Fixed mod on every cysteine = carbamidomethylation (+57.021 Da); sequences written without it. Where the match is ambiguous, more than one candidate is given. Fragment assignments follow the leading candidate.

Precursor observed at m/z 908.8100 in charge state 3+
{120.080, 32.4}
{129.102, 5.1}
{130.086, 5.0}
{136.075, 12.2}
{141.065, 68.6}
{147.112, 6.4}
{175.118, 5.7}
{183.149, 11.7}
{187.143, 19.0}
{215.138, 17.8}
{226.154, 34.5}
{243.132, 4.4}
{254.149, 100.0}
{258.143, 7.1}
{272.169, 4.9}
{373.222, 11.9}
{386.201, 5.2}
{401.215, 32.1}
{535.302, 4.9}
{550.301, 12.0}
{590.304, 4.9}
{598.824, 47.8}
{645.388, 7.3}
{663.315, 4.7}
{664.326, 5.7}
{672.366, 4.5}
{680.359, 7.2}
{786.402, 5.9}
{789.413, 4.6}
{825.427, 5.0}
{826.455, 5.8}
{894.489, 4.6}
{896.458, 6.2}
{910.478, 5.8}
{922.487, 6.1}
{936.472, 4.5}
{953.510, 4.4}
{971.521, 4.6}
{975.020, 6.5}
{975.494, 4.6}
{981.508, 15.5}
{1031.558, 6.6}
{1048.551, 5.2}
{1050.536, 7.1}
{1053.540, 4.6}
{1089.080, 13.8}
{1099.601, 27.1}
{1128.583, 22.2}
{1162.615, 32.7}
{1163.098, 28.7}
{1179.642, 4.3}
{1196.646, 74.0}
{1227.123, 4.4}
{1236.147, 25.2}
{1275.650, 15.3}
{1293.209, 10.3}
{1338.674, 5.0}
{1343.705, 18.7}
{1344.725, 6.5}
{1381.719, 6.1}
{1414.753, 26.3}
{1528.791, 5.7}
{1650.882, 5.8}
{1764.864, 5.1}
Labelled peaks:
- 147.112: y1 +K
- 645.388: y5
- 1099.601: y9
- 550.301: y9 2+
- 1196.646: y10 +P
- 598.824: y10 2+
- 1343.705: y11 +F
- 672.366: y11 2+
- 1414.753: y12 +A
- 1650.882: y14 +HV
- 975.020: y17 2+ +ALN
- 1031.558: y18 2+ +L
- 1089.080: y19 2+ +D
- 1162.615: y20 2+ +F
- 1236.147: y21 2+ +F
- 141.065: b1 +(carb)-P
- 254.149: b2 +L
- 401.215: b3 +F
- 663.315: b5 +FD
- 1381.719: b12
- 1528.791: b13 +F
- 129.102: y1-H2O
- 130.086: y1-NH3
- 258.143: y2-NH3
- 386.201: y3-H2O
- 226.154: a2
- 373.222: a3
- 215.138: internal-LE-CO
- 243.132: internal-LE
- 680.359: internal-PPLEDK
- 120.080: imm F
Sequence: (carb)-PLFFDLALNHVAFPPLEDKLEQK
How sure: very strong
Close rivals: none close
Modified residues: carbamylation on the N-terminus | Matched intensity: 71% | Cleavages seen: 13 of 22 | Measured neutral mass: 2723.408 Da

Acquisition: Species of origin: Homo sapiens. Protease used: trypsin. Method used for fragmentation: HCD.